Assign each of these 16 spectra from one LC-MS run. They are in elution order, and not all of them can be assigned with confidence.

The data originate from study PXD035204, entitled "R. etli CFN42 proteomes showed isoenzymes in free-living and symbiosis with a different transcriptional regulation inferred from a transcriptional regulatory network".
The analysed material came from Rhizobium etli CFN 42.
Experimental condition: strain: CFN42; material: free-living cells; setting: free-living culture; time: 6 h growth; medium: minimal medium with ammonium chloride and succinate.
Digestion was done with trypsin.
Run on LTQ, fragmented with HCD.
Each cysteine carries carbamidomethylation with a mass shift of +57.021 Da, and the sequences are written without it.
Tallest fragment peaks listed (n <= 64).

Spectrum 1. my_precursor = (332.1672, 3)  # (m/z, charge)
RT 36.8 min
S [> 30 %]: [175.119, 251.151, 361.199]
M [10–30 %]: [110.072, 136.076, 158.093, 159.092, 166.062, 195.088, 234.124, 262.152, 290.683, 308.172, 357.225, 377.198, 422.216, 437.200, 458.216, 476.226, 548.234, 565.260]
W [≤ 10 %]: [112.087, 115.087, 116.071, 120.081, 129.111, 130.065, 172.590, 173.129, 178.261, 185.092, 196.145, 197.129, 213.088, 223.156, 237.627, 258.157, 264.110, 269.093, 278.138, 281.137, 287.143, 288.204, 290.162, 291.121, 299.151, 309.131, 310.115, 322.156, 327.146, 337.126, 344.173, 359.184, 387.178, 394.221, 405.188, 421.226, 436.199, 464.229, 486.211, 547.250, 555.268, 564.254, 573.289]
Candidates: {"LHGNPDWR": "99%"}
Molecular formula: C44H63N15O12; Cleavages seen: 6 of 7; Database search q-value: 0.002; Protein: Hypothetical conserved protein (RHE_CH01168, Q2KB13); Position in protein: 202-209
Annotation: imm. H at 110.072 | imm. R-17 at 112.087 | y1-17 at 158.093 | imm. W at 159.092 | y2-17^2 at 172.590 | y1 at 175.119 | internal PD-28 at 185.092 | internal HG at 195.088 | internal PD at 213.088 | a2 at 223.156 | b2 at 251.151 | y4-18^2 at 278.138 | y4^2 at 287.143 | b3-18 at 290.162 | b3 at 308.172 | internal HGN at 309.131 | y2-17 at 344.173 | y2 at 361.199 | a4 at 394.221 | b4-17 at 405.188 | b4 at 422.216 | y3-18 at 458.216 | y3 at 476.226 | y4-18 at 555.268

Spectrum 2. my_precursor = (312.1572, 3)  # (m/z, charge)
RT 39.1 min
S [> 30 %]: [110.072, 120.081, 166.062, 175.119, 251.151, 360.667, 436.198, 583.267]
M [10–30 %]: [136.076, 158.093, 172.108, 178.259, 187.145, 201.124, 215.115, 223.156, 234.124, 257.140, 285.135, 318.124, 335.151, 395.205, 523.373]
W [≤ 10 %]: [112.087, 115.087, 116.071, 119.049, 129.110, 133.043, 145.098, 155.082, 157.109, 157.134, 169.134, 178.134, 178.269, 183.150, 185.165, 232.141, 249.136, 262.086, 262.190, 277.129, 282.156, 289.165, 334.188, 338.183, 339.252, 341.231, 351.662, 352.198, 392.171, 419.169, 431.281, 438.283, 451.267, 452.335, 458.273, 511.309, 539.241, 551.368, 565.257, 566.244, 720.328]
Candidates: {"TIHFTCR": "99%"}
Molecular formula: C40H63N13O11S; Cleavages seen: 5 of 6; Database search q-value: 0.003; Protein: UDP-N-acetylglucosamine 1-carboxyvinyltransferase (murA, Q2KCP0); Position in protein: 80-86
Annotation: imm. H at 110.072 | imm. R-17 at 112.087 | imm. F at 120.081 | imm. C(cam) at 133.043 | y1-18 at 157.109 | y1-17 at 158.093 | y1 at 175.119 | a2 at 187.145 | internal IH-28 at 223.156 | internal IH at 251.151 | internal HF-28 at 257.140 | internal TC at 262.086 | internal HF at 285.135 | y2-17 at 318.124 | b3-18 at 334.188 | y2 at 335.151 | y5-18^2 at 351.662 | b3 at 352.198 | y5^2 at 360.667 | y3-17 at 419.169 | y3 at 436.198 | y4-18 at 565.257 | y4-17 at 566.244 | y4 at 583.267 | y5 at 720.328

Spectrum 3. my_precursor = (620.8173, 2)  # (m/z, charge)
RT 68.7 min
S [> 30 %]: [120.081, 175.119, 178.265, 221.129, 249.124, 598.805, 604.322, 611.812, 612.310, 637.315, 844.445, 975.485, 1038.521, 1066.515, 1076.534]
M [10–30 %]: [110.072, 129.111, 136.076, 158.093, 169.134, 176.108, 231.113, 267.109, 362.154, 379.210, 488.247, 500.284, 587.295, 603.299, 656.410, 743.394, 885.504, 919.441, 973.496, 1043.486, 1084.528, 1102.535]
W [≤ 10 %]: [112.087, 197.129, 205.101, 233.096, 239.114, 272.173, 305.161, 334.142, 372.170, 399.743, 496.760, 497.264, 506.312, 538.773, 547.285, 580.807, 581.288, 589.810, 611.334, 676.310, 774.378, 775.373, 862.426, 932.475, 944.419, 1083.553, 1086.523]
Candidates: {"FTMTRPQGFR": "99%"}
Molecular formula: C55H85N17O14S; Cleavages seen: 6 of 9; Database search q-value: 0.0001; Protein: ferredoxin--NADP(+) reductase (fpr, Q2K8H4); Position in protein: 36-45
Annotation: imm. R-17 at 112.087 | imm. F at 120.081 | y1-17 at 158.093 | y1 at 175.119 | internal TM-28 at 205.101 | a2 at 221.129 | b2-18 at 231.113 | internal TM at 233.096 | b2 at 249.124 | y2-17 at 305.161 | internal TMT at 334.142 | b3-18 at 362.154 | y3 at 379.210 | y8-17^2 at 488.247 | y8^2 at 496.760 | y8^2+i at 497.264 | y9-17^2 at 538.773 | y9^2 at 547.285 | y5-17 at 587.295 | y5 at 604.322 | precursor-18^2 at 611.812 | precursor-17^2 at 612.310 | b5 at 637.315 | y6-17 at 743.394 | y7-17 at 844.445 | b7 at 862.426 | b8 at 919.441 | y8-17 at 975.485 | a9 at 1038.521 | b9 at 1066.515 | y9-17 at 1076.534

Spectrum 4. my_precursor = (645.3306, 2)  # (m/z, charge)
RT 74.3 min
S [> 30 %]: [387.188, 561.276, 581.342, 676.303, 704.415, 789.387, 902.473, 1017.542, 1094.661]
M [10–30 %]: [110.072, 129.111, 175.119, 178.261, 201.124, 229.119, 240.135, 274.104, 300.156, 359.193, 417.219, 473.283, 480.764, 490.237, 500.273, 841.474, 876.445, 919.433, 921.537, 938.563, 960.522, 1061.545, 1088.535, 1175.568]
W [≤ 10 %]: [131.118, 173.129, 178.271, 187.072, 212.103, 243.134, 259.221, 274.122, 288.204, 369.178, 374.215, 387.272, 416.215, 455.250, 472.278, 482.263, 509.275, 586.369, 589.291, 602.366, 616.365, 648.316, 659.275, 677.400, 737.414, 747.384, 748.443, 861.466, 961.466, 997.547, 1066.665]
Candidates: {"VEAEQM(ox)IVQAR": "90%"}
Molecular formula: C53H92N16O19S; Cleavages seen: 7 of 10; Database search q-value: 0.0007; Protein: Transcription termination/antitermination protein NusA (nusA, Q2KDZ3); Position in protein: 497-507
Annotation: y1 at 175.119 | a2 at 201.124 | b2 at 229.119 | b3 at 300.156 | y3 at 374.215 | y4 at 473.283 | y5 at 586.369 | y7 at 861.466 | y9-64 at 997.547 | y9 at 1061.545
Likely also present: LSGELLDASNNR [z=2] - b4 at 387.188 | y4 at 490.237 | b5 at 500.273 | y5 at 561.276 | y6 at 676.303 | y7 at 789.387 | y8 at 902.473 | y10 at 1088.535 | y11 at 1175.568

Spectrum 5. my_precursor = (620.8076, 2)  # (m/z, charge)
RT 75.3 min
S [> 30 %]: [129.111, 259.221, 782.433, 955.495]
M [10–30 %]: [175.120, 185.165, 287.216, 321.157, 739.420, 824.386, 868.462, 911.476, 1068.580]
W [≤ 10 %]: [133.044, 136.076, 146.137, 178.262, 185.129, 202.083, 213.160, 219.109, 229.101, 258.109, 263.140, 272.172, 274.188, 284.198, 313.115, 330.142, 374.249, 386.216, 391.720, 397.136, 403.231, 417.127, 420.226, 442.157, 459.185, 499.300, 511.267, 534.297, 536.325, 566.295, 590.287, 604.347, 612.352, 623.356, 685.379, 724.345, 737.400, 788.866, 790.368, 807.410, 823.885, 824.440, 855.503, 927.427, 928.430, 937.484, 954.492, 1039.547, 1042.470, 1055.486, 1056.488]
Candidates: {"SNQEPWINPR": "99%"}
Molecular formula: C54H81N17O17; Cleavages seen: 8 of 9; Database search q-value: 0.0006; Protein: Oxygen-dependent choline dehydrogenase (betA, Q2KB43); Position in protein: 534-543
Annotation: y1 at 175.120 | b2 at 202.083 | y2 at 272.172 | b3-17 at 313.115 | b3 at 330.142 | y3 at 386.216 | y6^2 at 391.720 | b4-17 at 442.157 | b4 at 459.185 | y4 at 499.300 | y8-18^2 at 511.267 | y5 at 685.379 | y6 at 782.433 | y7 at 911.476

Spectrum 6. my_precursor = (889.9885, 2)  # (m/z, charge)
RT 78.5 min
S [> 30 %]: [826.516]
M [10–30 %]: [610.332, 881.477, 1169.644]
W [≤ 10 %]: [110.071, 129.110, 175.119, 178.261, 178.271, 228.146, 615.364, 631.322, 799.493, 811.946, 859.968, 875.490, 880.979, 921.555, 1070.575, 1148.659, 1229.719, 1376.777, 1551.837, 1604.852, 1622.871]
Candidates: {"RAPAVDVVIGPQTYHR": "90%"}
Molecular formula: C79H127N25O22; Cleavages seen: 6 of 15; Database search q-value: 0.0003; Protein: tRNA-2-methylthio-N(6)-dimethylallyladenosine synthase (miaB, Q2KD88); Position in protein: 117-132
Annotation: imm. H at 110.071 | y1 at 175.119 | b2 at 228.146 | b6 at 610.332 | y15^2 at 811.946 | precursor-18^2 at 880.979 | precursor-17^2 at 881.477 | b9 at 921.555 | y9 at 1070.575 | y10 at 1169.644 | y14 at 1551.837 | b15 at 1604.852 | y15 at 1622.871

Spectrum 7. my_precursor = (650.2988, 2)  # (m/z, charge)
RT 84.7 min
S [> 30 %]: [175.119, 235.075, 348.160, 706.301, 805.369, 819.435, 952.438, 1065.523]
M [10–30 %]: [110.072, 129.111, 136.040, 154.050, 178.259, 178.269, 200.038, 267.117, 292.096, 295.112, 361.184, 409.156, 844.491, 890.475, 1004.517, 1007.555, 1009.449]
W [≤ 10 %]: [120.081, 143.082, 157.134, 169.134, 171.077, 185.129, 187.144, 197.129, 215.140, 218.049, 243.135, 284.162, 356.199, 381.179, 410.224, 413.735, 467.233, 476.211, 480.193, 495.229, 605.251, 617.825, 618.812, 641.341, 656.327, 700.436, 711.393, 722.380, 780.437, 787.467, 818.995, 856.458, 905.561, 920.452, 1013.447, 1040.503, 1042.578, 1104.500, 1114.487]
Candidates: {"SM(ox)IFVTEDGER": "99%"}
Molecular formula: C54H86N14O21S; Cleavages seen: 8 of 10; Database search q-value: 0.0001; Protein: Probable sugar kinase protein (RHE_CH00135, Q2KDX6); Position in protein: 115-125
Annotation: imm. F at 120.081 | b2-64 at 171.077 | y1 at 175.119 | b2 at 235.075 | b3-64 at 284.162 | b3 at 348.160 | y3 at 361.184 | a4 at 467.233 | y4 at 476.211 | b4 at 495.229 | y5 at 605.251 | y6 at 706.301 | y7 at 805.369 | y8 at 952.438 | y9 at 1065.523

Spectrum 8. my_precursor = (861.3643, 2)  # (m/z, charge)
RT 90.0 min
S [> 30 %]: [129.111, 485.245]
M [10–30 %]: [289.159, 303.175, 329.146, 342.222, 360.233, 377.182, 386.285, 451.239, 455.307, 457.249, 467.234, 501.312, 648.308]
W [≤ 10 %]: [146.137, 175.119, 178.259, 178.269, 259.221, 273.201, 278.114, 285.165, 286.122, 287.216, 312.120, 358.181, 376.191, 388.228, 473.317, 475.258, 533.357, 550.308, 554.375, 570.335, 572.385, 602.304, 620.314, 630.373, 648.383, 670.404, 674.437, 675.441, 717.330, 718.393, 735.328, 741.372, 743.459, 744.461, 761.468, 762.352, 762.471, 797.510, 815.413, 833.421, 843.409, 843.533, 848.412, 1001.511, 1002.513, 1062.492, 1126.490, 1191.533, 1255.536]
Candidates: {"MTAYEM(ox)MLSESQER": "45%", "MTAYEMM(ox)LSESQER": "40%"}
Same sequence; the site is what is uncertain.
Protein: Phosphoribosylformylglycinamidine synthase subunit PurL (purL, Q2K7X0); Position in protein: 304-317
Annotation for the first candidate: y1 at 175.119 | b3-18 at 286.122 | y6 at 735.328 | y7 at 848.412 | y9-64 at 1062.492 | y9 at 1126.490 | y10-64 at 1191.533 | y10 at 1255.536

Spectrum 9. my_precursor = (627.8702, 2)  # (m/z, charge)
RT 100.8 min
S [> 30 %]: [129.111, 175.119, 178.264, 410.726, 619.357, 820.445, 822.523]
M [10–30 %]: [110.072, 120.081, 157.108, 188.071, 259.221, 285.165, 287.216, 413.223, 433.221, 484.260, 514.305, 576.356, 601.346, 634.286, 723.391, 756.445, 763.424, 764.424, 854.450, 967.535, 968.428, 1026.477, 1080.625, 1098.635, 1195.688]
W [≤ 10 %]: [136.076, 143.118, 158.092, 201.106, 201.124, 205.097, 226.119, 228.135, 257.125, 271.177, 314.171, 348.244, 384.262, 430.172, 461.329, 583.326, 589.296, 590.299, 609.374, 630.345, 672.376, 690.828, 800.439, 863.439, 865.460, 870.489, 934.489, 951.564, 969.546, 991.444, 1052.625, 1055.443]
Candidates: {"RFEPVPQLLR": "99%"}
Molecular formula: C58H95N17O14; Cleavages seen: 6 of 9; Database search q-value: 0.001; Protein: Phosphoglucosamine mutase (glmM, Q2K4M3); Position in protein: 368-377
Annotation: imm. F at 120.081 | y1-18 at 157.108 | y1-17 at 158.092 | y1 at 175.119 | y2-17 at 271.177 | y3-17 at 384.262 | b3 at 433.221 | y5-17 at 609.374 | precursor-17^2 at 619.357 | y7 at 822.523 | b7 at 854.450 | y8 at 951.564 | b8 at 967.535 | a9 at 1052.625 | b9 at 1080.625 | y9 at 1098.635

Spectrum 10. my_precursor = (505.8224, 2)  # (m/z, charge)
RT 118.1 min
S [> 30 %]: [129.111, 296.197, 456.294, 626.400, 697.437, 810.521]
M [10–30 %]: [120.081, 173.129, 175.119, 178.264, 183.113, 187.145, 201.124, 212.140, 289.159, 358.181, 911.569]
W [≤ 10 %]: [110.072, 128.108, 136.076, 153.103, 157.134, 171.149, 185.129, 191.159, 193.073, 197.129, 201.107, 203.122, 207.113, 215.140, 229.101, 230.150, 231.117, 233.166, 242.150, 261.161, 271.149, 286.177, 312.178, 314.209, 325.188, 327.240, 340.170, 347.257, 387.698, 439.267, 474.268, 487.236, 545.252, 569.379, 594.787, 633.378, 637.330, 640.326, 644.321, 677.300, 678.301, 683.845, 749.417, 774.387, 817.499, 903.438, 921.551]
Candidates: {"VTLAGLPIAR": "99%"}
Molecular formula: C46H83N13O12; Cleavages seen: 7 of 9; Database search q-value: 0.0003; Protein: Hypothetical conserved protein (RHE_CH03815, Q2K3M3); Position in protein: 34-43
Annotation: internal LA-28 at 157.134 | a2 at 173.129 | y1 at 175.119 | b2-18 at 183.113 | internal LA at 185.129 | internal TL-28 at 187.145 | internal TL-18 at 197.129 | b2 at 201.124 | internal TL at 215.140 | internal LAG at 242.150 | internal TLA at 286.177 | b3-18 at 296.197 | b3 at 314.209 | y4-17 at 439.267 | y4 at 456.294 | y5 at 569.379 | y6 at 626.400 | y7 at 697.437 | y8 at 810.521 | y9 at 911.569

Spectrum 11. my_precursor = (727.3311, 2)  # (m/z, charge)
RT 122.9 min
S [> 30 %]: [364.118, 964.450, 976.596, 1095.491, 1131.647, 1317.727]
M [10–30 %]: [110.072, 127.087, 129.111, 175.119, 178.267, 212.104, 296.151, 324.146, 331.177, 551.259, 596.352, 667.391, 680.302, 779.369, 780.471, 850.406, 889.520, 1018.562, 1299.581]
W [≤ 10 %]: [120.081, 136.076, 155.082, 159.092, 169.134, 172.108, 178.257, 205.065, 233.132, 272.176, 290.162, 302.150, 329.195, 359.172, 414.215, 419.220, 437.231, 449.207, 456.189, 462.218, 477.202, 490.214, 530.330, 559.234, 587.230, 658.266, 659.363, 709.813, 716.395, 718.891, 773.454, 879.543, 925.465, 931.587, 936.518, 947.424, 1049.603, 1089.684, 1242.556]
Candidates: {"GPGFMNAVEFNDR": "99%"}
Molecular formula: C63H92N18O20S; Cleavages seen: 9 of 12; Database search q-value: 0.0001; Protein: 4-aminobutyrate aminotransferase protein (gabT, Q2KE17); Position in protein: 349-361
Annotation: imm. F at 120.081 | a2 at 127.087 | b2 at 155.082 | y1 at 175.119 | b3 at 212.104 | internal PGF at 302.150 | a4 at 331.177 | b4 at 359.172 | a5 at 462.218 | b5 at 490.214 | y4 at 551.259 | b6-17 at 587.230 | b7-17 at 658.266 | y5 at 680.302 | y6 at 779.369 | y7 at 850.406 | y8-17 at 947.424 | y8 at 964.450 | y9 at 1095.491 | y10 at 1242.556 | y11 at 1299.581
Likely also present: SEM(ox)IPVIAPVAPGR [z=2] - y3 at 329.195 | b3 at 364.118 | b4 at 477.202 | y6 at 596.352 | y7 at 667.391 | y8 at 780.471 | y9 at 879.543 | y10 at 976.596 | y11 at 1089.684

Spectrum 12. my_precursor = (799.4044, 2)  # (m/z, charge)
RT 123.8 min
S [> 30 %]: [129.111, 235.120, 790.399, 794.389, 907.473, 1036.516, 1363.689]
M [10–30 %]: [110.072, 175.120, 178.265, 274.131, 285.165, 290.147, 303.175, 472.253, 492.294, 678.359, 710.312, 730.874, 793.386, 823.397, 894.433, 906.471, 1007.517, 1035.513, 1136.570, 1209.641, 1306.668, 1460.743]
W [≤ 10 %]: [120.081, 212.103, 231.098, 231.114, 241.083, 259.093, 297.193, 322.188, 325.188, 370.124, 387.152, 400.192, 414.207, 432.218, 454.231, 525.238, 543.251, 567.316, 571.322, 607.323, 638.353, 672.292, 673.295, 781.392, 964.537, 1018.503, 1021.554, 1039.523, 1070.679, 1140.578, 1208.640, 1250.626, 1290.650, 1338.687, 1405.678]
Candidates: {"HPGGLELAIGTFDDR": "99%"}
Molecular formula: C70H108N20O23; Cleavages seen: 10 of 14; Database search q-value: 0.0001; Protein: Hypothetical conserved protein (RHE_CH01421, Q2KAB2); Position in protein: 85-99
Annotation: imm. H at 110.072 | imm. F at 120.081 | y1 at 175.120 | internal PGG at 212.103 | b2 at 235.120 | b3-18 at 274.131 | y2 at 290.147 | internal PGGL at 325.188 | internal PGGLE at 454.231 | internal PGGLEL at 567.316 | y6 at 710.312 | y14^2 at 730.874 | precursor-18^2 at 790.399 | y7 at 823.397 | y8 at 894.433 | y9 at 1007.517 | y10 at 1136.570 | b13-18 at 1290.650 | y12 at 1306.668 | y13 at 1363.689 | b14-18 at 1405.678 | y14 at 1460.743

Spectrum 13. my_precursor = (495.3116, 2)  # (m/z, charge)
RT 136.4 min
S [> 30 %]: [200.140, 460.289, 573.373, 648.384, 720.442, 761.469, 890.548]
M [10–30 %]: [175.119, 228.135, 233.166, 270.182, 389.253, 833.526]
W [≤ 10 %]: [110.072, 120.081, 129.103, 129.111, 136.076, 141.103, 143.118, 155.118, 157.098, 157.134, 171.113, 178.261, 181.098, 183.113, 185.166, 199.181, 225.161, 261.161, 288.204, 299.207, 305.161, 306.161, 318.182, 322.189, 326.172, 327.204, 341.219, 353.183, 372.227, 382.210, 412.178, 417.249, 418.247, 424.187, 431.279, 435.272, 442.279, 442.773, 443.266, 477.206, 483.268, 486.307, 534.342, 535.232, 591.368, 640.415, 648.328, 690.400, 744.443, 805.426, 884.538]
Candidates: {"VGLFIATLR": "99%"}
Molecular formula: C47H80N12O11; Cleavages seen: 8 of 8; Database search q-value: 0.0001; Protein: Transcriptional regulator protein, LuxR family (RHE_CH00628, Q2KCJ2); Position in protein: 67-75
Annotation: imm. F at 120.081 | a2 at 129.103 | internal GL-28 at 143.118 | b2 at 157.098 | internal GL at 171.113 | y1 at 175.119 | internal LF-28 at 233.166 | internal LF at 261.161 | b3 at 270.182 | y2 at 288.204 | internal GLF at 318.182 | y3-17 at 372.227 | y3 at 389.253 | b4 at 417.249 | y4-18 at 442.279 | y4-17 at 443.266 | y4 at 460.289 | precursor-18^2 at 486.307 | y5 at 573.373 | y6 at 720.442 | y7 at 833.526 | y8 at 890.548

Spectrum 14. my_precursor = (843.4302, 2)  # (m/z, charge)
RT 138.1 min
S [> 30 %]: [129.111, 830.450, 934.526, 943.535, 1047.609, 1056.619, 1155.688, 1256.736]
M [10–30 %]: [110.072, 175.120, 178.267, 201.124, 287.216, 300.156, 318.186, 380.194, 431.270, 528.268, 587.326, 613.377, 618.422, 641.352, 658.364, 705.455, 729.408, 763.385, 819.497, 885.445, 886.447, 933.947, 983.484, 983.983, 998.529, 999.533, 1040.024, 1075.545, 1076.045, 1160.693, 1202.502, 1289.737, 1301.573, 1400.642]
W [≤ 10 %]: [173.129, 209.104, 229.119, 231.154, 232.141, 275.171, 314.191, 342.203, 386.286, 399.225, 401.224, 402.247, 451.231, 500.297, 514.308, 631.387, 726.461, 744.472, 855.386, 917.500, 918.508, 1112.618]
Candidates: {"LAGADM(ox)IIGVDINPDR": "60%", "other": "40%"}
Annotation: y1 at 175.120 | y8 at 885.445 | y8+i at 886.447 | y9 at 998.529

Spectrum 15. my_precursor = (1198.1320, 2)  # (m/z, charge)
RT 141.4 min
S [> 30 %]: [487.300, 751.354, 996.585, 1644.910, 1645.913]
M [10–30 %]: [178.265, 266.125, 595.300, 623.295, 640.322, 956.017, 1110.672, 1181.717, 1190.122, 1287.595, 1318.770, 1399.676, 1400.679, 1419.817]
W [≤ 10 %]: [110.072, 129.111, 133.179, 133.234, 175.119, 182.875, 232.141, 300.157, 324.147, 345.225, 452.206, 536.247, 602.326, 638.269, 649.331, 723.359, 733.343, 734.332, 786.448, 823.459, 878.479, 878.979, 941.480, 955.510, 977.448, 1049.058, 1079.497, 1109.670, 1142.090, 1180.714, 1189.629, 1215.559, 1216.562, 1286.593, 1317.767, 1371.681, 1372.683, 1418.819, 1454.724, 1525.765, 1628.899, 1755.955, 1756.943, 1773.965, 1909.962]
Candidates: {"IGEWHQPETHAIPLAIDAALGR": "99%"}
Molecular formula: C108H167N31O31; Cleavages seen: 15 of 21; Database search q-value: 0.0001; Protein: UDP-glucose 4-epimerase (galE3, Q2K357); Position in protein: 182-203
Annotation: imm. H at 110.072 | y1 at 175.119 | y2 at 232.141 | internal HQ at 266.125 | b3 at 300.157 | internal WH at 324.147 | y3 at 345.225 | internal WHQ at 452.206 | y5 at 487.300 | internal PETHA at 536.247 | a5 at 595.300 | y6 at 602.326 | b5 at 623.295 | internal PETHAI at 649.331 | a6 at 723.359 | b6-18 at 733.343 | b6-17 at 734.332 | b6 at 751.354 | y8 at 786.448 | y17-17^2 at 878.479 | y17-17^2+i at 878.979 | y18^2 at 955.510 | b8 at 977.448 | y10 at 996.585 | y11 at 1109.670 | y11+i at 1110.672 | y12 at 1180.714 | y12+i at 1181.717 | precursor-17^2 at 1189.629 | b10 at 1215.559 | b11 at 1286.593 | b11+i at 1287.595 | y13 at 1317.767 | a12 at 1371.681 | a12+i at 1372.683 | b12 at 1399.676 | y14 at 1418.819 | y16 at 1644.910 | y17-17 at 1755.955

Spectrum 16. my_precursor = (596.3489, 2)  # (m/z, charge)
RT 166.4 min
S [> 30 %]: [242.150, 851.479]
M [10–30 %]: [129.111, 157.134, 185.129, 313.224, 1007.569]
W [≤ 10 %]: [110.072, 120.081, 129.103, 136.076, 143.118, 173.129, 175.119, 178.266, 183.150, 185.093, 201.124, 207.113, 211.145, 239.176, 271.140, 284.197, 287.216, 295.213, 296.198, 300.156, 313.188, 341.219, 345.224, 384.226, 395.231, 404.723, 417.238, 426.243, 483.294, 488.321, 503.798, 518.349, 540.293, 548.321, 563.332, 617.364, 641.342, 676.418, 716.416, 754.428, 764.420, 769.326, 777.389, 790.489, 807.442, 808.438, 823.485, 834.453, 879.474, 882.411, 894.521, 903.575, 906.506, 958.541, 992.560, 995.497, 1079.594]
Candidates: {"ALGVPLTAFFR": "99%"}
Molecular formula: C58H90N14O13; Cleavages seen: 7 of 10; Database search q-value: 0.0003; Protein: Probable transcriptional regulator protein, MerR family (RHE_PE00422, Q2JZV9); Position in protein: 53-63
Annotation: imm. F at 120.081 | a2 at 157.134 | y1 at 175.119 | internal PL-28 at 183.150 | b2 at 185.129 | internal PL at 211.145 | b3 at 242.150 | a4 at 313.224 | b4 at 341.219 | y7-18^2 at 417.238 | y7^2 at 426.243 | y4 at 540.293 | y5 at 641.342 | y6 at 754.428 | y7-17 at 834.453 | y7 at 851.479 | y9 at 1007.569
Likely also present: ADLAFIAIGFR [z=2] - b3 at 300.156 | y5 at 563.332 | y6 at 676.418 | y7 at 823.485 | y8 at 894.521